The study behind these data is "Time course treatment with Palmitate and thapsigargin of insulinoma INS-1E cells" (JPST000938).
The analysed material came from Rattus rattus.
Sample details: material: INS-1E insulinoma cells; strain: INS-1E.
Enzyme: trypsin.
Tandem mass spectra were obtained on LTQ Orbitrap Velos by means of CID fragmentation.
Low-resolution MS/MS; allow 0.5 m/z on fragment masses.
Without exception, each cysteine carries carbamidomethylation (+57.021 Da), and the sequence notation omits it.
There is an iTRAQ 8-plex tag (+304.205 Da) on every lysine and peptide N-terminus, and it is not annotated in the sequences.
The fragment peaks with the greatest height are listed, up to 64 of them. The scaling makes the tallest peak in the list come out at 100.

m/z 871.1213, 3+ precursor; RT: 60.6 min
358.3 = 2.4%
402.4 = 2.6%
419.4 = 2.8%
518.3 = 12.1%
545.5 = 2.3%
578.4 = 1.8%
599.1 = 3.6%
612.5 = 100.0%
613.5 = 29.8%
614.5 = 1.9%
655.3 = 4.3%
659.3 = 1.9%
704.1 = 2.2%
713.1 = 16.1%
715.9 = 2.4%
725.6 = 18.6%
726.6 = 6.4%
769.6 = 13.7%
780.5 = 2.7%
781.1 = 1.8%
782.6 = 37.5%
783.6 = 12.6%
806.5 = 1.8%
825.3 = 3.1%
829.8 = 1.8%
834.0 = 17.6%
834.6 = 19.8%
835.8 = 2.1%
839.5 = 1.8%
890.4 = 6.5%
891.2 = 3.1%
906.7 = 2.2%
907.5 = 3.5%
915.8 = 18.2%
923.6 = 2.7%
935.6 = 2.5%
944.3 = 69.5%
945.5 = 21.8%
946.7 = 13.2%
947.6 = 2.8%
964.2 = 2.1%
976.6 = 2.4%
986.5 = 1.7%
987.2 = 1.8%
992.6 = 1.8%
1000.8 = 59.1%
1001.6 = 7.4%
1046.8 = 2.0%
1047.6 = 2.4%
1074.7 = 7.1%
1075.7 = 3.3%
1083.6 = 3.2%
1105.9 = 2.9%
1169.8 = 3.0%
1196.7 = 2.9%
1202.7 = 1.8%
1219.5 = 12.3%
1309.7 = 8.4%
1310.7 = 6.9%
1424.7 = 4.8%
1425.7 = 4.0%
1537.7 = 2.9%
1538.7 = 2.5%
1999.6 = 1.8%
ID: unidentified